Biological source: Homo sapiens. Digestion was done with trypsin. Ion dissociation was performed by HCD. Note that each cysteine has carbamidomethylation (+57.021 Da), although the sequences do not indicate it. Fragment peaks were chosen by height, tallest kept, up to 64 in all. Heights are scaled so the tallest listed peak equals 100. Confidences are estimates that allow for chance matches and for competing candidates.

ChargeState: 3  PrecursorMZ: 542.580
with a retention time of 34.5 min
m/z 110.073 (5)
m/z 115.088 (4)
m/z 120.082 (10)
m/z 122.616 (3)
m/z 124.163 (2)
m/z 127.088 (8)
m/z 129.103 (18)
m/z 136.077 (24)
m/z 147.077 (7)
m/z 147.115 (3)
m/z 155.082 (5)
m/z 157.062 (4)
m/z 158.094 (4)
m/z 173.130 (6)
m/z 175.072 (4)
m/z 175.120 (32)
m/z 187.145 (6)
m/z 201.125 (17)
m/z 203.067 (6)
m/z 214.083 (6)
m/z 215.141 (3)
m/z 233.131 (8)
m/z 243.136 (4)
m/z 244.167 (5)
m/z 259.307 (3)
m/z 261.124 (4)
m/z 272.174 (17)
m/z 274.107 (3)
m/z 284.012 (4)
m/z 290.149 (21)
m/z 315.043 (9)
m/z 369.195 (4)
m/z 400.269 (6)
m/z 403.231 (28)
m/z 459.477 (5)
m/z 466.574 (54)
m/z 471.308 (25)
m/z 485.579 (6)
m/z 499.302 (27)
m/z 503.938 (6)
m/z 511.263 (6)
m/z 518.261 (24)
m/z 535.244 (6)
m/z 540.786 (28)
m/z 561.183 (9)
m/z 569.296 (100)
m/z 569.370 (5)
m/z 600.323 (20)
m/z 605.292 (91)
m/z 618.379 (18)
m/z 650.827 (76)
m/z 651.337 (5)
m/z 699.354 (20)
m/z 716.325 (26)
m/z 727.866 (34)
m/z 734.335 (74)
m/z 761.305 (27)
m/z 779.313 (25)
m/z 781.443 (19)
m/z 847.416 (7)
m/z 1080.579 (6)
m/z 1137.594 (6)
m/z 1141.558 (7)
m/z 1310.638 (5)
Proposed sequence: ISSDSSSDIESDLDR (99%)
PTMs: none
Elemental formula: C63H104N18O32
Calculated mass: 1624.7064 Da
Intensity explained: 36%
Bonds covered: 8 of 14
Protein's organism: Homo sapiens
Precursor neutral mass: 1624.718 Da
Order taken from the database: I1-S2, S3-D8
Peak identities:
ion	m/z
y1	175.120
y2	290.149
y3	403.231
y4	518.261
y5	605.292
y6	734.335
y7	847.416
b2	201.125
b8	779.313
y1-NH3	158.094
y6-H2O	716.325
b8-H2O	761.305
a2	173.130